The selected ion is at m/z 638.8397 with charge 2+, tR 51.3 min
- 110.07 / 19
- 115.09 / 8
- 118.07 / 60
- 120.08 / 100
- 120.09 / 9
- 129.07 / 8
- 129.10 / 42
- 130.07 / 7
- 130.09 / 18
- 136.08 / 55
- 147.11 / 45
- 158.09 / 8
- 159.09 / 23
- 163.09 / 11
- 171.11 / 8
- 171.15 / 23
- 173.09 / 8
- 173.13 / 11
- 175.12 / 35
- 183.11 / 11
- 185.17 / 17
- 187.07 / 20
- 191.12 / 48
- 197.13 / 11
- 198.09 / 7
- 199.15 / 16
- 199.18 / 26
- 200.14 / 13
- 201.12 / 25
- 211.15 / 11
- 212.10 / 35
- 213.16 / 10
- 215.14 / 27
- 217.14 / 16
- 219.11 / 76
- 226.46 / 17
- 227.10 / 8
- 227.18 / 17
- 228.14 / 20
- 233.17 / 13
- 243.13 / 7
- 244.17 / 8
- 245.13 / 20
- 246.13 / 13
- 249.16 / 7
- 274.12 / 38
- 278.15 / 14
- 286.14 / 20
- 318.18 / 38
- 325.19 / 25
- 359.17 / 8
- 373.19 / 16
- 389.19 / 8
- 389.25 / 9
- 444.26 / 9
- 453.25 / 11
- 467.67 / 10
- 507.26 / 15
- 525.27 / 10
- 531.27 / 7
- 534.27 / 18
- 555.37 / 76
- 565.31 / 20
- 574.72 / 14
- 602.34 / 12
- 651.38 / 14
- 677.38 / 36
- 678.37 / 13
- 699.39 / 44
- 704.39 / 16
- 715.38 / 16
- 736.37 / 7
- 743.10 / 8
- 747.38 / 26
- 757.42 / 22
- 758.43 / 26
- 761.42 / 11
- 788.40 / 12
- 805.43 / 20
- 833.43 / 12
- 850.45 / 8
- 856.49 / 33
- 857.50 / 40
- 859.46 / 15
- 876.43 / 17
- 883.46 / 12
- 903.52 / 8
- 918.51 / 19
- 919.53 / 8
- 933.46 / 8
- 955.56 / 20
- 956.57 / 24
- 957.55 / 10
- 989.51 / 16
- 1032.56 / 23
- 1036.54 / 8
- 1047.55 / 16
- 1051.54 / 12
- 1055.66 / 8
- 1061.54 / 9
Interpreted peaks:
m/z 147.11: y1+ +K
m/z 278.15: y2+ +M
m/z 507.26: y4+ +TQ
m/z 677.38: y6+ +GI
m/z 805.43: y7+ +Q
m/z 918.51: y8+ +L
m/z 1032.56: y9+ +N
m/z 565.31: y10++ +P
m/z 245.13: b2+ +FP
m/z 359.17: b3+ +N
m/z 129.10: y1-H2O+
m/z 130.09: y1-NH3+
m/z 389.19: y3-NH3+
m/z 602.34: y5-H2O+
m/z 788.40: y7-NH3+
m/z 217.14: a2+
m/z 120.08: imm F
Putative IDs: {"FPNLQGITQMK": "about even", "FPNLQGLTQMK": "about even"}
Likely also present: DAVLEGGVPFDR [z=2] - y1+ 175.12, b2+ 187.07, b3+ 286.14, y4+ 534.27, y7+ 747.38, y8+ 876.43, y9+ 989.51

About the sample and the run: Protease used: trypsin. Ions fragmented via HCD.